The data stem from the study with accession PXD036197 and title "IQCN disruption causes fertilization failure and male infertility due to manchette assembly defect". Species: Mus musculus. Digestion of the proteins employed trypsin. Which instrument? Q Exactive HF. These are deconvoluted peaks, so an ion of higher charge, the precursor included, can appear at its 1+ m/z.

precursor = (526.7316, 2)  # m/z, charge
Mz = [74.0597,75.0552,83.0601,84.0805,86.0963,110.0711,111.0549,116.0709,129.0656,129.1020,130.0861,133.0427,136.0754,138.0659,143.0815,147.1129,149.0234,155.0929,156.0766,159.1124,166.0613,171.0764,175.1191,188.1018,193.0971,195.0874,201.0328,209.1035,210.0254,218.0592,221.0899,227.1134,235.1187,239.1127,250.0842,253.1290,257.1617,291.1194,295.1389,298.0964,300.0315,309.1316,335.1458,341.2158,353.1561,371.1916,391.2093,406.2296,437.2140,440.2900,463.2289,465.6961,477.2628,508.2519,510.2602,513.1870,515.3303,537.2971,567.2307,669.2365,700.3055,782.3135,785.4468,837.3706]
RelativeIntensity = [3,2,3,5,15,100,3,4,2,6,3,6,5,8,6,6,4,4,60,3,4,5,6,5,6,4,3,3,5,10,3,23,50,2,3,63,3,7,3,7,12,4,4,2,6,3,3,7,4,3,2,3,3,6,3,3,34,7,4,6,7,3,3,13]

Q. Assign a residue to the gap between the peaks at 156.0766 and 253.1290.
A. A difference of 97.0524 is observed; it matches proline (P), residue mass 97.0528.

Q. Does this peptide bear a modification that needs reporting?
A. Yes. To report: carbamidomethylation on C4.

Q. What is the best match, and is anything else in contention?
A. NTHC[Carbamidomethyl]SSLPH
Match probability: 0.98

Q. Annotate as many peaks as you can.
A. {"110.0711": "imm H", "253.1290": "y2+", "156.0766": "y1+", "235.1187": "y2-H2O+", "86.0963": "imm L/I", "837.3706": "y7+", "138.0659": "y1-H2O+", "298.0964": "int HC[Carbamidomethyl]", "700.3055": "y6+", "669.2365": "b6-H2O+", "133.0427": "imm C(cam)", "353.1561": "b3+", "188.1018": "a2+", "335.1458": "b3-H2O+", "74.0597": "imm T", "513.1870": "b4+", "239.1127": "int TH"}

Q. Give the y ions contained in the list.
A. y1, y2, y6 and y7.

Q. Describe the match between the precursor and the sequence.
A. The m/z should be 526.7325 in theory, so the error is -1.8 ppm.

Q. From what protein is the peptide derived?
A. Matrin-3 (Matr3, Q8K310), residues 817 to 825.

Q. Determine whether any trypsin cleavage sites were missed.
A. No, none.